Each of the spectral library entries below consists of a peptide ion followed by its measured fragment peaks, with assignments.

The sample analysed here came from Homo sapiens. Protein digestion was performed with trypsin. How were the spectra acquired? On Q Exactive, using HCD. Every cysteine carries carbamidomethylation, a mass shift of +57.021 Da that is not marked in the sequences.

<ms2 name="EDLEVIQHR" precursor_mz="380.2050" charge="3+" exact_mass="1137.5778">
<mzs>84.045 84.082 86.097 88.040 101.072 102.056 110.072 112.089 120.082 129.103 130.088 136.078 143.119 147.115 157.101 175.121 181.063 181.100 183.116 183.152 185.167 199.075 200.142 201.126 209.095 211.112 211.621 212.108 215.143 227.068 229.122 235.115 243.137 245.081 272.176 275.214 277.167 294.147 312.180 324.123 326.705 327.201 330.176 331.155 331.664 335.158 340.157 342.210 358.168 382.219 391.224 419.248 422.233 423.214 429.762 440.242 447.770 524.250 531.300 534.271 553.326 652.397 756.393 781.446</mzs>
<intensities>0.20 0.06 1.00 0.07 0.04 0.15 0.12 0.02 0.11 0.19 0.02 0.04 0.02 0.08 0.02 0.21 0.09 0.04 0.07 0.03 0.10 0.07 0.03 0.20 0.09 0.02 0.02 0.04 0.07 0.05 0.08 0.08 0.08 0.02 0.19 0.02 0.11 0.04 0.14 0.04 0.09 0.03 0.02 0.04 0.02 0.02 0.03 0.02 0.03 0.21 0.06 0.04 0.02 0.05 0.02 0.28 0.02 0.05 0.03 0.07 0.18 0.09 0.04 0.05</intensities>
<label>"immonium E-H2O" "" "immonium L/I" "immonium D" "immonium Q" "a1" "immonium H" "immonium R-NH3" "" "" "" "" "" "" "" "y1" "" "" "" "" "" "" "" "int(DL-CO)" "" "" "" "y3-NH3^2" "int(LE-CO)" "b2-H2O" "int(DL)" "" "int(LE)" "b2" "" "" "y4^2" "" "y2" "" "y5^2" "" "a3" "" "" "" "b3-H2O" "" "b3" "y6-H2O^2" "y6^2" "" "y3-H2O" "y3-NH3" "" "y3" "y7^2" "" "" "" "y4" "y5" "" "y6"</label>
</ms2>
Conf.: 0.99

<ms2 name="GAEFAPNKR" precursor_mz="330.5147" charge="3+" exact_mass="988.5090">
<mzs>69.071 70.066 72.082 74.061 84.045 84.082 86.097 88.040 98.985 101.072 102.056 110.073 120.082 126.093 129.068 129.103 130.088 133.045 147.115 173.093 174.993 175.121 176.991 189.090 191.120 199.182 201.089 204.136 212.215 217.086 219.115 230.063 231.116 249.125 257.662 259.111 260.200 261.158 276.068 277.122 285.093 286.867 293.182 303.217 312.829 317.008 360.216 366.715 374.243 375.205 388.296 417.261 422.232 431.229 431.711 434.234 440.220 444.286 503.324 514.316 515.311 585.357 604.377 719.392</mzs>
<intensities>0.06 0.15 0.12 0.04 0.10 0.15 1.00 0.05 0.14 0.59 0.14 0.04 0.14 0.06 0.23 0.29 0.15 0.11 0.28 0.06 0.04 0.13 0.05 0.06 0.08 0.04 0.04 0.04 0.05 0.05 0.04 0.03 0.08 0.12 0.36 0.04 0.07 0.05 0.04 0.05 0.08 0.03 0.16 0.04 0.05 0.03 0.05 0.10 0.04 0.05 0.03 0.06 0.19 0.08 0.08 0.04 0.17 0.07 0.04 0.40 0.07 0.14 0.06 0.03</intensities>
<label>"" "immonium P" "" "" "immonium E-H2O" "immonium K-NH3" "" "" "" "a2" "immonium E" "" "immonium F" "" "b2" "" "" "" "" "" "" "y1" "" "" "" "" "" "" "" "" "" "" "" "" "y4^2" "" "" "" "" "" "" "" "y5^2" "y2" "" "" "" "y6^2" "" "" "" "y3" "y7-H2O^2" "" "" "" "" "" "" "y4" "" "y5" "" ""</label>
</ms2>
Conf.: 0.99